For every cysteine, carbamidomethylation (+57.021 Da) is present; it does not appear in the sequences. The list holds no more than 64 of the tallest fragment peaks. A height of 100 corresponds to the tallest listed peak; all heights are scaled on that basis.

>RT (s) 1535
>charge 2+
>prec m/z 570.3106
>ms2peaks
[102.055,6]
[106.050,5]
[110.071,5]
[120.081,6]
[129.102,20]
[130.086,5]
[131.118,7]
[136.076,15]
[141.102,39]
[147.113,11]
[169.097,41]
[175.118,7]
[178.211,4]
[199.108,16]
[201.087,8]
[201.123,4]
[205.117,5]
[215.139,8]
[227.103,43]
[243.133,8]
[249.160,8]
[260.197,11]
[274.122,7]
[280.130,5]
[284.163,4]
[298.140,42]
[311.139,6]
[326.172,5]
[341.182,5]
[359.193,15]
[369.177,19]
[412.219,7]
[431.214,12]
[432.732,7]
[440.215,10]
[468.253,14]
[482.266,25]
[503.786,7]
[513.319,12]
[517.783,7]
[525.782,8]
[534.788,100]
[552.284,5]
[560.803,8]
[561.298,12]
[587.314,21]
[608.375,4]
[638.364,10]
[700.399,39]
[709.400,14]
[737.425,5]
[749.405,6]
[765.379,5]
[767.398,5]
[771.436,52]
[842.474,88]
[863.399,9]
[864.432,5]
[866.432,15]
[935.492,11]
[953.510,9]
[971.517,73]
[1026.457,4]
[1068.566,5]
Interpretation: APEAALRPEVS, 90%
Chemical formula: C49H82N14O17; Precursor error: +7.4 ppm; Share of listed intensity explained: 75%; Backbone bonds with an ion: 9 of 10; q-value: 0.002; Order not fixed by the main ion series: P8-E9
Ions assigned:
106.050  y1
205.117  y2
431.214  y4
587.314  y5
700.399  y6
771.436  y7
842.474  y8
971.517  y9
1068.566  y10
534.788  y10(2+)
169.097  b2
298.140  b3
369.177  b4
440.215  b5
709.400  b7
935.492  b9
468.253  b9(2+)
517.783  b10(2+)
953.510  y9-H2O
525.782  y10-H2O(2+)
280.130  b3-H2O
141.102  a2
341.182  a4
412.219  a5
561.298  precursor-H2O(2+)
199.108  int(PE-CO)
201.087  int(EA)
227.103  int(PE)
326.172  int(PEV)
482.266  int(RPEV)
638.364  int(PEAALR)
102.055  immonium E

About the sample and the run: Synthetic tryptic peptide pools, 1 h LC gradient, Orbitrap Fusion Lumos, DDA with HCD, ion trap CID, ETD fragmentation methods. Experimental condition: run type: standard; material: synthetic tryptic peptide pool. Precursors were fragmented using HCD. The sample consists of synthetic peptides.